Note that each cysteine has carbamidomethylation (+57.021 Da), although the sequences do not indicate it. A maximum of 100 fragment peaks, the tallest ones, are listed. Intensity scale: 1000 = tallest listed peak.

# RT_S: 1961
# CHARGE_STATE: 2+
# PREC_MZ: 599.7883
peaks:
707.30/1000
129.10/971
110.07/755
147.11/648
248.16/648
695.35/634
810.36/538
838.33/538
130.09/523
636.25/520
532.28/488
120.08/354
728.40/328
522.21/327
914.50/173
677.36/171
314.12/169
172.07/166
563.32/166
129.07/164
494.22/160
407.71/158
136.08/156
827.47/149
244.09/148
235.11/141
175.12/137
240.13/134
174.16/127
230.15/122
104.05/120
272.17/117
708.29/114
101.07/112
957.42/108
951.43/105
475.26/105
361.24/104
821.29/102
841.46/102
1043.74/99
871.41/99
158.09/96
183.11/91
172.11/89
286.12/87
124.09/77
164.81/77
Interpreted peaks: 101.07 imm Q; 104.05 imm M; 110.07 imm H; 129.10 y1-H2O; 130.09 y1-NH3; 147.11 y1; 230.15 y2-H2O; 248.16 y2; 286.12 a3; 314.12 b3; 361.24 y3; 407.71 y7^2; 475.26 y4-NH3; 494.22 a5; 522.21 b5; 563.32 y5; 636.25 b6; 677.36 y6; 707.30 b7; 821.29 b8-NH3; 838.33 b8; 951.43 b9
Putative IDs: {"[-17.0265]-QMAAHNAMLTK": "99%"}
Elemental formula: C50H83N15O15S2; Monoisotopic mass: 1197.5634 Da; Backbone bonds with an ion: 8 of 10; Protein match: Uncharacterized protein (R4WCQ9); Position in protein: 29-39; Measured neutral mass: 1197.562 Da; Stretches of unproven order: Q1-A3

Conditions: The peptides result from digestion with trypsin. MS instrument: Q Exactive.